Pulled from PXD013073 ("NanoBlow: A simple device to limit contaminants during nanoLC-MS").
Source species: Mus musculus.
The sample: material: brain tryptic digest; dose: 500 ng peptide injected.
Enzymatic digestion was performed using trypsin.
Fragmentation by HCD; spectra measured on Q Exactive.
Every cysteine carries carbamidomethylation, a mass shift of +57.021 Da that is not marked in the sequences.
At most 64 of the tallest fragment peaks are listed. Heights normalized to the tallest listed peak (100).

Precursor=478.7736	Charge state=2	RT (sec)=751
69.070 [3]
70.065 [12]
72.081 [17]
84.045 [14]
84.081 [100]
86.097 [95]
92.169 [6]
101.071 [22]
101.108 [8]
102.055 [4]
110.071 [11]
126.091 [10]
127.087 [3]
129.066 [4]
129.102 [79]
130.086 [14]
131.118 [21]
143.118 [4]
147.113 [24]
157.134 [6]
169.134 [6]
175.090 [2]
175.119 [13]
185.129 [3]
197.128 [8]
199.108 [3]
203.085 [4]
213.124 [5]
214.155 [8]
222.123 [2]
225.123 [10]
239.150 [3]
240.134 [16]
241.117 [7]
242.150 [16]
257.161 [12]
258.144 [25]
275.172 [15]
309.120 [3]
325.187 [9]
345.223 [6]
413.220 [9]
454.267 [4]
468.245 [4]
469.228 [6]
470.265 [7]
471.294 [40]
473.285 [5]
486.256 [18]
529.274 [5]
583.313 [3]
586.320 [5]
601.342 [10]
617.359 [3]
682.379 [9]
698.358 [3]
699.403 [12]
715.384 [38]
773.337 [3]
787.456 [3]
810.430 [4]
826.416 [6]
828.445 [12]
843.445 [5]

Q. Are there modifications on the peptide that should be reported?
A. No modifications to list.

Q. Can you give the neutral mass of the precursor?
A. 955.533 Da, from (m/z − 1.00728) × 2.

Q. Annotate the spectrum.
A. y1+ (147.113), y2+ (275.172), y4+ (471.294), y5+ (586.320), y6+ (699.403), y7+ (828.445), b2+ (258.144), b4+ (486.256), b5+ (583.313), b6+ (682.379), b7+ (810.430), y1-H2O+ (129.102), y1-NH3+ (130.086), y2-H2O+ (257.161), y4-NH3+ (454.267), b2-H2O+ (240.134), b2-NH3+ (241.117), b4-H2O+ (468.245), b4-NH3+ (469.228), a1+ (101.108), p-NH3++ (470.265), internal-PV-CO (169.134), internal-PV (197.128), internal-PVQ (325.187), immonium P (70.065), immonium V (72.081), immonium E-H2O (84.045), immonium K-NH3 (84.081), immonium L/I (86.097), immonium Q (101.071), immonium E (102.055)

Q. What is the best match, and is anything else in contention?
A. KELDPVQK [99%]

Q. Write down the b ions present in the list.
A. b2, b4, b5, b6 and b7.

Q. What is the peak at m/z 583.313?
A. The ion at m/z 583.313 is b5+, corresponding to the first 5 residues (KELDP), charge 1+.